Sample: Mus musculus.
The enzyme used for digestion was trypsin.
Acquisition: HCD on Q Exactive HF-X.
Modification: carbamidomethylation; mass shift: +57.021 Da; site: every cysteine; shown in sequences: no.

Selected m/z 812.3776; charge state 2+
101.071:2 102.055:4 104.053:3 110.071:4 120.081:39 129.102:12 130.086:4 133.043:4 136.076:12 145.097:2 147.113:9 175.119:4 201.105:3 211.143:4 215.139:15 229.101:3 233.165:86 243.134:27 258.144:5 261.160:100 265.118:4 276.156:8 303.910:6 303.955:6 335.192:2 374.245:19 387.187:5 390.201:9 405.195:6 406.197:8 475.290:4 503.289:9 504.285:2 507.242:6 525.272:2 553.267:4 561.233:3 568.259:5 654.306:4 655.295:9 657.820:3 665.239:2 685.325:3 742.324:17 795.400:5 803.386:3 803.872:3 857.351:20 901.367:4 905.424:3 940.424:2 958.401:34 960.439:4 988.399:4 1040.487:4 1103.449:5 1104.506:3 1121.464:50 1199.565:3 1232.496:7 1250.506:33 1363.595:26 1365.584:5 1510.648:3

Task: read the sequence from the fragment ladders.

The precursor m/z of 812.3776 at charge 2+ translates to a neutral mass of 1622.741 Da.

y series, C-terminal end first, starting from the mass of water plus a proton (19.018):
y1 147.113: +128.095 = K
y2 276.156: +129.043 = E
y3 405.195: +129.039 = E
y4 568.259: +163.064 = Y
y5 655.295: +87.036 = S
y6 742.324: +87.029 = S
y7 857.351: +115.027 = D
y8 958.401: +101.050 = T
y9 1121.464: +163.063 = Y
y10 1250.506: +129.042 = E
y11 1363.595: +113.089 = L/I
y12 1510.648: +147.053 = F
MH+ - last y ion: 113.10 = L/I

b ions read from the N-terminal end; the starting point is a proton (1.007):
b2 261.160: +260.153 = a mass that would fit F + L/I
b3 374.245: +113.085 = L/I
b4 503.289: +129.044 = E

The peptide assignment is LFLEYTDSSYEEK, for which the calculated mass is 1622.735 Da. The mass differences alone cannot distinguish L from I.

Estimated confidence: 99%
Assigned peaks:
ion	m/z
immonium E	102.055
immonium F	120.081
y1-H2O	129.102
y1-NH3	130.086
immonium Y	136.076
y1	147.113
int LE-CO	215.139
a2	233.165
int LE	243.134
y2-H2O	258.144
b2	261.160
int YT	265.118
y2	276.156
b3	374.245
y3-H2O	387.187
int FLE	390.201
y3	405.195
int LEY	406.197
a4	475.290
b4	503.289
int LEYT	507.242
int FLEY	553.267
y9^2	561.233
y4	568.259
y5	655.295
y6	742.324
precursor-NH3^2	803.872
y7	857.351
y8	958.401
y9-H2O	1103.449
y9	1121.464
y10-H2O	1232.496
y10	1250.506
y11	1363.595
y12	1510.648